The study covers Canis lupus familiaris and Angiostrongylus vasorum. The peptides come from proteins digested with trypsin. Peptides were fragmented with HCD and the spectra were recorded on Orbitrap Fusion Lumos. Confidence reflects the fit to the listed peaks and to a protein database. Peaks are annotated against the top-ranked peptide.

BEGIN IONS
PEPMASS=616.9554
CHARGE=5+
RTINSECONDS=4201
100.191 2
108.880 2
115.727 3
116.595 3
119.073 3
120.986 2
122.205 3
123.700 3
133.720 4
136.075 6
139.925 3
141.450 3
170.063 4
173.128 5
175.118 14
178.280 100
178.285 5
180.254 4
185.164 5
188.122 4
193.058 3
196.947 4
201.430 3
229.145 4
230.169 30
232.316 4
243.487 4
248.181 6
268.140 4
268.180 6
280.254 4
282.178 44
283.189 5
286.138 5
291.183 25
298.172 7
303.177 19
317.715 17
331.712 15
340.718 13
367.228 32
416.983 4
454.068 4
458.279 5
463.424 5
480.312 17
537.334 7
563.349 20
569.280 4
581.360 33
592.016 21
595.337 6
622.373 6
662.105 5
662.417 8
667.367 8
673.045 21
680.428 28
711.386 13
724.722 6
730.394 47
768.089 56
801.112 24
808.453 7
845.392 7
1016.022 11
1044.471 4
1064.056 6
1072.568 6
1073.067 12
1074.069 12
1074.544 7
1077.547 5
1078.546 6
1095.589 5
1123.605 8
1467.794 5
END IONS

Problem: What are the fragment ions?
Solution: 175.118 y1, 230.169 tag ion, 282.178 b3-H2O++, 286.138 internal LGD, 291.183 b3++, 303.177 y2, 331.712 b4-H2O++, 340.718 b4++, 367.228 b1, 480.312 b2, 563.349 b3-H2O, 569.280 y4, 581.360 b3, 592.016 y10+++, 662.417 b4-H2O, 673.045 y12+++, 680.428 b4, 711.386 y13+++, 730.394 y14+++, 768.089 y15+++, 801.112 y16+++, 845.392 y6

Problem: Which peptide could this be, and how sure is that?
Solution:
1) (tmt)-HLTVVLGDQDLK(tmt)K(tmt)TEFHEQR (0.99)

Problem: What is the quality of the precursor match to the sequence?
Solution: m/z (calc) = 616.9550; error = +0.6 ppm.